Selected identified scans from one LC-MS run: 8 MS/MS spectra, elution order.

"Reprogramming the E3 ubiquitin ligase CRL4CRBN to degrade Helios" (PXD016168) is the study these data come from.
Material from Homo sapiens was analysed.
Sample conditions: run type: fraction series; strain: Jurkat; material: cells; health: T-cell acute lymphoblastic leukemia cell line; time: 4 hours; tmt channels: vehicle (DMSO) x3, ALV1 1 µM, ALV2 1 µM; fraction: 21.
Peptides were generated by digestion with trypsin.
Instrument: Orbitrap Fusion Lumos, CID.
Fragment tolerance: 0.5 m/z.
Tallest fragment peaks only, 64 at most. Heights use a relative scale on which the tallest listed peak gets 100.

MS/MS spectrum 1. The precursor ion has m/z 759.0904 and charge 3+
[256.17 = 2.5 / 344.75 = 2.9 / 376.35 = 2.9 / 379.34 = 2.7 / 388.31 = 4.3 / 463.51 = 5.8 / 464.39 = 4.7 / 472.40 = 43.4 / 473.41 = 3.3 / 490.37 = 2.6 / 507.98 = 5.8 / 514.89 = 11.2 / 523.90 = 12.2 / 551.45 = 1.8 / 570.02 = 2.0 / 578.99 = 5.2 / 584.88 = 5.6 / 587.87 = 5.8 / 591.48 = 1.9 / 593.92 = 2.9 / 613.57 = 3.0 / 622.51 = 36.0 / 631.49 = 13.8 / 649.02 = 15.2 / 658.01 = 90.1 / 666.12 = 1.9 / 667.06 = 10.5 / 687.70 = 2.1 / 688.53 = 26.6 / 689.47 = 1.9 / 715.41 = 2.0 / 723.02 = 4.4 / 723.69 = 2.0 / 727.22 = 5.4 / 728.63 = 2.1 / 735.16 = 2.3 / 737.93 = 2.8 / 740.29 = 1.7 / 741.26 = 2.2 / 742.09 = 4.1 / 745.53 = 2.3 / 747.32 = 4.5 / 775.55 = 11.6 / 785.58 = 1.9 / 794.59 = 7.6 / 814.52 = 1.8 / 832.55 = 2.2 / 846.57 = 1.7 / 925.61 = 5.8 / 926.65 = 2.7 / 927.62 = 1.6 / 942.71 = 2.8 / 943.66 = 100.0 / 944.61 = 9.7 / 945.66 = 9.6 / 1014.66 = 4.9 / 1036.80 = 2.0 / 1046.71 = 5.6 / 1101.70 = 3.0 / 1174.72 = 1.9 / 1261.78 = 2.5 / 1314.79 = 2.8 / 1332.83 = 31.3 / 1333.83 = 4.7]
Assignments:
943.66: y7+
658.01: b11-H2O++
472.40: y2-H2O+ or y7++
622.51: b10-H2O++
1332.83: b11+
688.53: y4+
631.49: b10++
523.90: b8++
775.55: y5+
667.06: b11++
944.61: y7+ iso1
794.59: b14++
925.61: y7-H2O+
587.87: b9++
507.98: y8++
1046.71: b8+
578.99: b9-H2O++
1014.66: y8+
1333.83: b11+ iso1
388.31: y5++
742.09: b13-H2O++
1101.70: y9+
376.35: y1+
1314.79: b11-H2O+
490.37: y2+
1261.78: b10+
745.53: b5+
832.55: b6+
689.47: y4+ iso1
591.48: y3+
1174.72: b9+
846.57: y6+
Peptide: (tmt)-VLDTSSLTQSAPASPTNK(tmt)
Estimated probability: 0.99
Mass error: +0.9 ppm
Order not shown by the fragments: V1-S5, L7-T8

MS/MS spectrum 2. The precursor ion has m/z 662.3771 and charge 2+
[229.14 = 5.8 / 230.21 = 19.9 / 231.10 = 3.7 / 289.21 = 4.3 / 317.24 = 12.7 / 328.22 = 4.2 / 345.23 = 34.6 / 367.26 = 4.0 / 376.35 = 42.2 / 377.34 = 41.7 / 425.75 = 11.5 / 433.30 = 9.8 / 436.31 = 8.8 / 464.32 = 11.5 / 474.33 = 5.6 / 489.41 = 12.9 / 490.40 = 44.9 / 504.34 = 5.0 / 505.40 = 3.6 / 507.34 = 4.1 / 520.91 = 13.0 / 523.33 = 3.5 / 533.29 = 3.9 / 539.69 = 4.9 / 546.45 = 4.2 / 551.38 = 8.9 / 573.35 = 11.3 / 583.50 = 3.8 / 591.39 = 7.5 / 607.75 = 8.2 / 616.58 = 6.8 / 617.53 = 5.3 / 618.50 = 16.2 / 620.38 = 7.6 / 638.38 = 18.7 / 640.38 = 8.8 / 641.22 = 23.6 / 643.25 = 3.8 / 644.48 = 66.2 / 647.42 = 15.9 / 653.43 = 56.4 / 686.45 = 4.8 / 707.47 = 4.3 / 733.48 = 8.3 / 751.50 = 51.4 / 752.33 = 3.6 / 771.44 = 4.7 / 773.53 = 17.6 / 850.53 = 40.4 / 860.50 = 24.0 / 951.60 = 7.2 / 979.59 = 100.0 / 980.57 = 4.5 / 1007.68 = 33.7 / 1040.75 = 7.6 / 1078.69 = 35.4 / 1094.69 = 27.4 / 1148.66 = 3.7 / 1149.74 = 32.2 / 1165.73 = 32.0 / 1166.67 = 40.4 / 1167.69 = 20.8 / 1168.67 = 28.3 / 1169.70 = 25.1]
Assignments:
979.59: b7+
653.43: precursor-H2O++
751.50: b5+
850.53: b6+
1078.69: b8+
345.23: y3+
1007.68: y9+
1149.74: b9+
860.50: y8+
638.38: b4+
773.53: y7+
317.24: b1+
464.32: b2+
573.35: y5+
551.38: b3+
436.31: a2+
733.48: b5-H2O+
620.38: b4-H2O+
951.60: a7+
229.14: y2-NH3+
474.33: y4+
504.34: y9++
686.45: y6+
980.57: b7+ iso1
289.21: a1+
328.22: y3-NH3+
533.29: b3-H2O+
752.33: b5+ iso1
523.33: a3+
Peptide: (tmt)-SFSSIVEVAR
Estimated probability: 0.99
Mass error: -0.0 ppm
Order not shown by the fragments: none

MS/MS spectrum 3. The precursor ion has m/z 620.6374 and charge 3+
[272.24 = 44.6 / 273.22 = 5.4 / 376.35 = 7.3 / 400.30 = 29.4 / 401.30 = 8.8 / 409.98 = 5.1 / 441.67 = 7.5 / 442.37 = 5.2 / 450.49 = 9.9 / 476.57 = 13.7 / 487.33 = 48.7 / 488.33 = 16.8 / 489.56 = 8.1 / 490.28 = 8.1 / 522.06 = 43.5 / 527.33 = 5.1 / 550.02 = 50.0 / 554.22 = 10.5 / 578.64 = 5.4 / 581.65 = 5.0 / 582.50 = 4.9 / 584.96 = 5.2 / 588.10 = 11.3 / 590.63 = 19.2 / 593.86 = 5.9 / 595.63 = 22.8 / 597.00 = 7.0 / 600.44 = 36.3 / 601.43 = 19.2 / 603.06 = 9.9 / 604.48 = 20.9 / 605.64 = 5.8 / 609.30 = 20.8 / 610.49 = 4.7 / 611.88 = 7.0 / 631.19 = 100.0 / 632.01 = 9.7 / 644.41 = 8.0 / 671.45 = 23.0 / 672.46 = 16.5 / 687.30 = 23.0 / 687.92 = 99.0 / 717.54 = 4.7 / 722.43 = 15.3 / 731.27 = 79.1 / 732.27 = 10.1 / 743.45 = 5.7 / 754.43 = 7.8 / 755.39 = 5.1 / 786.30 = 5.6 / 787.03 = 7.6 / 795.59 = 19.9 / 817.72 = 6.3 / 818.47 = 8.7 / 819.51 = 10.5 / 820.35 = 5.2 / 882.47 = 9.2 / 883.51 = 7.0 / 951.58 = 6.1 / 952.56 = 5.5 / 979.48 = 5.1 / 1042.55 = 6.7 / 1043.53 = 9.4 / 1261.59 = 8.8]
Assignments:
631.19: b8++
731.27: b10++
487.33: y4+
272.24: y2+
522.06: b6++
600.44: y5+
400.30: y3+
687.30: b9++
671.45: y6+
595.63: b7++
601.43: y5+ iso1
488.33: y4+ iso1
554.22: y9++
882.47: b5+
401.30: y3+ iso1
818.47: y7+
754.43: b4+
1042.55: b6+
409.98: y7++
Peptide: (tmt)-YETMQC(cam)FALSQPR
Estimated probability: 0.99
Mass error: -0.3 ppm
Order not shown by the fragments: Y1-M4, P12-R13

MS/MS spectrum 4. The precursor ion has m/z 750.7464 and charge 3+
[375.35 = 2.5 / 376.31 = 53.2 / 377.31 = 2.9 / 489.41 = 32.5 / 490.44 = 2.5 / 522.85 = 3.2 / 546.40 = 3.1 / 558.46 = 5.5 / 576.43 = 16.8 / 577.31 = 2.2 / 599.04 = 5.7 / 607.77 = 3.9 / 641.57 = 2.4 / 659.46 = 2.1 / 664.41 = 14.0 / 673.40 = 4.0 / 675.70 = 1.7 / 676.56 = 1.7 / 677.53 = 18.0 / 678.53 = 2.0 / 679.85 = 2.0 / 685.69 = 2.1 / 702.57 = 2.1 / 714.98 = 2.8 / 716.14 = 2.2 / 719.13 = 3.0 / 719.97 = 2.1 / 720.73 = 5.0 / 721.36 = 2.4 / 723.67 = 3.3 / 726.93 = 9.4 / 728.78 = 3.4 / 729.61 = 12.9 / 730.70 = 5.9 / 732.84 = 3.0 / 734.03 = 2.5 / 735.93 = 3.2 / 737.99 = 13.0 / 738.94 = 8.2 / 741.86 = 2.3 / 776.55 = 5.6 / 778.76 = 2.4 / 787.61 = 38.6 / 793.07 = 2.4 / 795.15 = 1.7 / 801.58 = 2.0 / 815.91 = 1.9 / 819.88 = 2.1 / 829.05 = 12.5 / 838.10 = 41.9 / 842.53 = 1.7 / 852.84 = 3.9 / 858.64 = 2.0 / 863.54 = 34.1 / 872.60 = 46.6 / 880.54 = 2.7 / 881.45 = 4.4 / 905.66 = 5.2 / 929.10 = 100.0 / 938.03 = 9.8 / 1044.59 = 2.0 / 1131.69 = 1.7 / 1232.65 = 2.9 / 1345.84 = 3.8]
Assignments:
929.10: b15-H2O++
376.31: y1+
872.60: b14-H2O++
838.10: b13++
787.61: b12++
489.41: y2+
677.53: y4+
576.43: y3+
664.41: b10-H2O++
737.99: b11++
829.05: b13-H2O++
938.03: b15++
776.55: y5+
905.66: y6+
881.45: b14++
673.40: b10++
1345.84: b10+
377.31: y1+ iso1
1232.65: b9+
490.44: y2+ iso1
577.31: y3+ iso1
678.53: y4+ iso1
1044.59: b7+
1131.69: b8+
Peptide: (tmt)-TNIQDNESTLEVTSLK(tmt)
Estimated probability: 0.99
Mass error: +0.8 ppm
Order not shown by the fragments: T1-E7

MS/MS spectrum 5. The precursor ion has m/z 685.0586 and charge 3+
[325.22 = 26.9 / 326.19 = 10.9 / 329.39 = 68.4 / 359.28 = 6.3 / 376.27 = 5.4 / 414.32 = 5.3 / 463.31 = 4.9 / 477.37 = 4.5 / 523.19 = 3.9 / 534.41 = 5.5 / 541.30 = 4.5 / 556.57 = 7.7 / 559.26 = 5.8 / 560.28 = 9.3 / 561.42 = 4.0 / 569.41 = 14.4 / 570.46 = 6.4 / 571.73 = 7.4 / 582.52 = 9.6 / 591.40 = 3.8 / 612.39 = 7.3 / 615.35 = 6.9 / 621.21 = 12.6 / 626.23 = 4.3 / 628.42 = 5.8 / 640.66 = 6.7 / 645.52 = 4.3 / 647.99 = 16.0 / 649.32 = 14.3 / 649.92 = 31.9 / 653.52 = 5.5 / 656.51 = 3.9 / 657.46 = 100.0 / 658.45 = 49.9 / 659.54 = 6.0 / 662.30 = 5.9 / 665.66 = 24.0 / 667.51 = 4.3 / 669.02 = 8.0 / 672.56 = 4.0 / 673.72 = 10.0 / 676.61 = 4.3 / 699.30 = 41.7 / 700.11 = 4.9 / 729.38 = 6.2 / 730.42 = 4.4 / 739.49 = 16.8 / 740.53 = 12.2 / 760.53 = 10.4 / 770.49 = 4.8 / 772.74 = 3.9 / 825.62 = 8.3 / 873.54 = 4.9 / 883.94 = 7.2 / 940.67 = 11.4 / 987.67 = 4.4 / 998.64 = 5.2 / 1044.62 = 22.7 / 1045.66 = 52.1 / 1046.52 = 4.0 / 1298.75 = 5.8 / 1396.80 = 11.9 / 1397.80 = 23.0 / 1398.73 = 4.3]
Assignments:
657.46: y4+
329.39: y4++
658.45: y4+ iso1
699.30: b12++
739.49: b5+
569.41: b3+
621.21: b10++
1396.80: b12+
560.28: y3+
556.57: b9++
570.46: b3+ iso1
376.27: y1+
998.64: b8+
463.31: y2+
541.30: a3+
561.42: y3+ iso1
Peptide: (tmt)-EPIGLSGDLEGVPPSK(tmt)
Estimated probability: 0.99
Mass error: +1.5 ppm
Order not shown by the fragments: E1-I3, G4-L5, S6-D8, G11-V12

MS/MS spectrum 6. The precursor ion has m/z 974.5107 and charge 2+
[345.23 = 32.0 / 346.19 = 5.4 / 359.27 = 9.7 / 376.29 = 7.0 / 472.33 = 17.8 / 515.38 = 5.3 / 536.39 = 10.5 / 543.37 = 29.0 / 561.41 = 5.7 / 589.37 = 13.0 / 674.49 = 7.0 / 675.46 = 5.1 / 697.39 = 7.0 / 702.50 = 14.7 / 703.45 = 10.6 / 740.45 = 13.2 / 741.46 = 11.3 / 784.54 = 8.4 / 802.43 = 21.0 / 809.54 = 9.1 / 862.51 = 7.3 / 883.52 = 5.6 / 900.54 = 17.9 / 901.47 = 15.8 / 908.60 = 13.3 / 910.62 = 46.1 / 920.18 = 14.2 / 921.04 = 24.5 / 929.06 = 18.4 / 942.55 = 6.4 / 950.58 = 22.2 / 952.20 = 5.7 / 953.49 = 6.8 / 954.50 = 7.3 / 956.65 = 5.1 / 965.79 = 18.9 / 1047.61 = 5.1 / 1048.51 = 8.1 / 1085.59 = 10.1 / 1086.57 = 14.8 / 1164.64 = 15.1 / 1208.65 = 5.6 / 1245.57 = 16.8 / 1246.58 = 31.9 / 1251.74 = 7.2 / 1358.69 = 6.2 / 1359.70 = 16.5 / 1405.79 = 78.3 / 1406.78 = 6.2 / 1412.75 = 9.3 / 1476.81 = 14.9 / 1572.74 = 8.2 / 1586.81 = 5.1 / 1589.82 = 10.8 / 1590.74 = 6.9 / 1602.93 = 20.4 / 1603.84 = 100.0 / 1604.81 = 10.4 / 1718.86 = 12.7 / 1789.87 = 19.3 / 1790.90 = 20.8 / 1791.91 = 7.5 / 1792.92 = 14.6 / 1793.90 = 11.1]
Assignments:
1405.79: y14+
543.37: b3+
965.79: precursor-H2O++
472.33: b2+
1164.64: y11+
1476.81: y15+
1589.82: y16+
359.27: b1+
784.54: b6+
1572.74: y16-NH3+
954.50: y9+
1590.74: y16+ iso1
1406.78: y14+ iso1
883.52: y8+
515.38: a3+
1047.61: b9-H2O+
Peptide: (tmt)-ELAPGSPIASVSFGAC(cam)R
Estimated probability: 0.99
Mass error: -0.9 ppm
Order not shown by the fragments: P4-S6, P7-I8, S10-R17

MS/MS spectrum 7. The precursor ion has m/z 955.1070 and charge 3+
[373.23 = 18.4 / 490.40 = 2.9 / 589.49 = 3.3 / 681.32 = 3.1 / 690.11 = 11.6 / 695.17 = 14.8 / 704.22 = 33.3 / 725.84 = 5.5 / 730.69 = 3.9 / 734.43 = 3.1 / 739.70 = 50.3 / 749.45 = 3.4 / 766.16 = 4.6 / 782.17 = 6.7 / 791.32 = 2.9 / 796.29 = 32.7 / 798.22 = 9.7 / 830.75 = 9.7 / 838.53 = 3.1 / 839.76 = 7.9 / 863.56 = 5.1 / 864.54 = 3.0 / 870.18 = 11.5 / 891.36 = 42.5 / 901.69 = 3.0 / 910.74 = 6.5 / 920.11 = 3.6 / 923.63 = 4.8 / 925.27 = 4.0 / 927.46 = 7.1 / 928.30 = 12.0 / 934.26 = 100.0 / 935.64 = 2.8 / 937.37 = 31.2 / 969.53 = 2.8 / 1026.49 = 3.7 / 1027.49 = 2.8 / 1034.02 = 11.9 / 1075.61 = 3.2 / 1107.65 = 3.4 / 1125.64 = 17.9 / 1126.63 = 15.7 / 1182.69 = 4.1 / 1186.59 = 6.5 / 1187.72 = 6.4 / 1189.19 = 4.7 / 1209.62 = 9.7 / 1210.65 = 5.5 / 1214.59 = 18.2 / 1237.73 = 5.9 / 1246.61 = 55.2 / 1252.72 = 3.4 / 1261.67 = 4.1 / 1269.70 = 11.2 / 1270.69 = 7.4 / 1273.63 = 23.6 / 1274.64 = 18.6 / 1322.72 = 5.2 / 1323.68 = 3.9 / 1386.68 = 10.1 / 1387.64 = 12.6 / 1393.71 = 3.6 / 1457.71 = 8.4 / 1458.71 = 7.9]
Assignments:
739.70: b12++
704.22: b11++
796.29: b13++
1273.63: y10+
1274.64: y10+ iso1
373.23: y3+
1125.64: b8+
1126.63: b8+ iso1
695.17: b11-H2O++
870.18: y15++
1269.70: b10+
1386.68: y11+
798.22: y13++ or y6+
830.75: b14-H2O++
1457.71: y12+
1458.71: y12+ iso1
1270.69: b10+ iso1
1186.59: y9+
863.56: b6+
1182.69: b9+
1026.49: y8+
749.45: b4+
589.49: b3+
864.54: b6+ iso1
490.40: b2+
1027.49: y8+ iso1
Peptide: (tmt)-LFVC(cam)GGFDGSHAISC(cam)VEM(ox)YDPTR
Estimated probability: 0.99
Mass error: +0.5 ppm
Order not shown by the fragments: L1-F2, F7-D8, V16-D20, P21-R23

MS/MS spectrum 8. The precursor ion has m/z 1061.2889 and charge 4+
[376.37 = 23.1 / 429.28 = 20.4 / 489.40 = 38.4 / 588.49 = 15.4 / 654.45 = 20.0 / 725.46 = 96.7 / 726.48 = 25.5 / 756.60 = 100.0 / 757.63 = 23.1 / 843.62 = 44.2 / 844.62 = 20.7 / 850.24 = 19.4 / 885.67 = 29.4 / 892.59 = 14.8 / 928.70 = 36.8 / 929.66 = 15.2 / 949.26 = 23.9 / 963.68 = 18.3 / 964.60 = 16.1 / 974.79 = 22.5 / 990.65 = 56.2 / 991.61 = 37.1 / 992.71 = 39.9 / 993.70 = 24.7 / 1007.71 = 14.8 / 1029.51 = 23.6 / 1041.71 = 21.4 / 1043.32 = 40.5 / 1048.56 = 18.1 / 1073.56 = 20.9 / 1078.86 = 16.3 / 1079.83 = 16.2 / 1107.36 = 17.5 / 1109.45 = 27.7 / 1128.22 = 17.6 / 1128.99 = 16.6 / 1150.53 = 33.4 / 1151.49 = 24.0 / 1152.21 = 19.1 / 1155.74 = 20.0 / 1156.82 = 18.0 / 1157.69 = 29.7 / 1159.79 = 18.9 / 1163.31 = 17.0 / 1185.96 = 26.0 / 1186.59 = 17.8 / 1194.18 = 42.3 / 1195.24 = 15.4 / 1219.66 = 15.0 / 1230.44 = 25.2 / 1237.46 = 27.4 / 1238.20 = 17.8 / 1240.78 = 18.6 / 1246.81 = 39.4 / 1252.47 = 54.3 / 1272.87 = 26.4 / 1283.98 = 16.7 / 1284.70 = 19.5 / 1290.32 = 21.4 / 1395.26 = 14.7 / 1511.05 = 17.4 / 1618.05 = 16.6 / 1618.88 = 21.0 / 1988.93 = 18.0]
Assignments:
756.60: y5+
725.46: b6+
990.65: y7+
843.62: y6+
992.71: b9+
489.40: y2+
991.61: y7+ iso1
1150.53: y20++
885.67: b16++
1237.46: y22++
1272.87: y23++
726.48: b6+ iso1
1230.44: b24++
993.70: b9+ iso1
757.63: y5+ iso1
376.37: y1+
844.62: y6+ iso1
429.28: b2+
1155.74: b10+
654.45: b5+
850.24: b15++
963.68: y16++
1156.82: b10+ iso1
1511.05: b29-H2O++
1618.05: b31-H2O++
588.49: y3+
892.59: y14++
Peptide: (tmt)-AQPGAAPGIYQQSAEASSSQGTAANSQSYTIM(ox)SPAVLK(tmt)
Estimated probability: 0.90
Mass error: -1.2 ppm
Order not shown by the fragments: A1-Q2, P3-A5, P7-I9, Q11-E15, S19-T22, N25-I31, P34-A35